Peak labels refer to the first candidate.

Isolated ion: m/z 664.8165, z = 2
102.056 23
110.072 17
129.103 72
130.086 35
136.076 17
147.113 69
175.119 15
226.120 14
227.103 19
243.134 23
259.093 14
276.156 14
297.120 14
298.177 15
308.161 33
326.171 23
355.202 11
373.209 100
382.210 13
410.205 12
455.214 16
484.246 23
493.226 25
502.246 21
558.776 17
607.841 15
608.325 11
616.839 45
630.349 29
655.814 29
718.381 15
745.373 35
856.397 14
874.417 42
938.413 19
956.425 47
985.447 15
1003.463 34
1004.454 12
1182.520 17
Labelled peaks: 147.113 -> y1 | 276.156 -> y2 | 373.209 -> y3 | 630.349 -> y5 | 745.373 -> y6 | 874.417 -> y7 | 1003.463 -> y8 | 558.776 -> y9++ | 326.171 -> b3 | 455.214 -> b4 | 956.425 -> b8 | 1182.520 -> b10 | 129.103 -> y1-H2O | 130.086 -> y1-NH3 | 355.202 -> y3-H2O | 484.246 -> y4-H2O | 985.447 -> y8-H2O | 493.226 -> y8-H2O++ | 308.161 -> b3-H2O | 938.413 -> b8-H2O | 298.177 -> a3 | 655.814 -> precursor-H2O++ | 227.103 -> internal-EP | 243.134 -> internal-IE | 259.093 -> internal-EE | 102.056 -> immonium E
Ranking:
1. [Gln->pyro-Glu]-QTIEEDKEPEK, near certain
Mods: cyclisation to pyroglutamate on the N-terminus
Monoisotopic mass: 1327.6143 Da
Bonds covered: 8 of 10
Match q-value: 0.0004
Source protein: Protein PALS1 (PALS1, Q8N3R9)
Precursor neutral mass: 1327.618 Da

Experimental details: The biological material was derived from Homo sapiens. Recorded for this sample: strain: SK-MEL-103; material: cells; treatment: bait: empty vector (FLAG-S); extract: tandem affinity purification (anti-FLAG then S-protein). Proteolysis was carried out with trypsin. Instrument: Q Exactive, HCD.